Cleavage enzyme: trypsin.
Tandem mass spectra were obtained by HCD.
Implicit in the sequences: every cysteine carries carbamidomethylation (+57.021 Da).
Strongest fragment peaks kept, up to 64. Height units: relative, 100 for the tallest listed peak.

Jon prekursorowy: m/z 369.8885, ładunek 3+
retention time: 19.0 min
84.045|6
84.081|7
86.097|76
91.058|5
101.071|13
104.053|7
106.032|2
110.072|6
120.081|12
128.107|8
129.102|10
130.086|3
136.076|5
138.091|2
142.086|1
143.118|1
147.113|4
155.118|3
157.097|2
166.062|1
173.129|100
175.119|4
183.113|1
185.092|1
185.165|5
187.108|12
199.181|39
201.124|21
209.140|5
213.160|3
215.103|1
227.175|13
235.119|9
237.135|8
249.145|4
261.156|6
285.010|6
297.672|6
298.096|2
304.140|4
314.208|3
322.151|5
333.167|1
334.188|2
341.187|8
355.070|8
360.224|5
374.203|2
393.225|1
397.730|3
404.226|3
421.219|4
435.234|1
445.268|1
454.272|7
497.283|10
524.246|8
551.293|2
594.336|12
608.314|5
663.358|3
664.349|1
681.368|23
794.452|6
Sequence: TVLISPHVNK
Probability correct: 99%
Calculated mass: 1106.6448 Da
Mass error: -1.0 ppm
Intensity explained: 78%
Backbone bonds with an ion: 8 of 9
Precursor neutral mass: 1106.644 Da
Stretches of unproven order: T1-V2
Fragment matches: 173.129: a(2)+; 86.097: Imm-L/I; 199.181: internal-LI-CO; 681.368: y(6)+; 201.124: b(2)+; 227.175: internal-LI; 594.336: y(5)+; 497.283: y(4)+; 129.102: y(1)-H2O+; 235.119: internal-PH; 341.187: y(6)++; 237.135: internal-HV; 84.081: Imm-K-NH3; 454.272: y(8)++; 110.072: Imm-H; 794.452: y(7)+; 261.156: y(2)+; 297.672: y(5)++; 185.165: internal-VL-CO; 322.151: internal-SPH; 360.224: y(3)+; 209.140: internal-HV-CO; 249.145: y(4)++; 147.113: y(1)+; 304.140: internal-SPH-H2O; 421.219: internal-SPHV; 397.730: y(7)++; 213.160: internal-VL; 314.208: b(3)+; 130.086: y(1)-NH3+; 663.358: y(6)-H2O+; 334.188: internal-PHV; 157.097: internal-SP-CO; 445.268: y(8)-H2O++; 183.113: b(2)-H2O+; 185.092: internal-SP; 435.234: internal-ISPH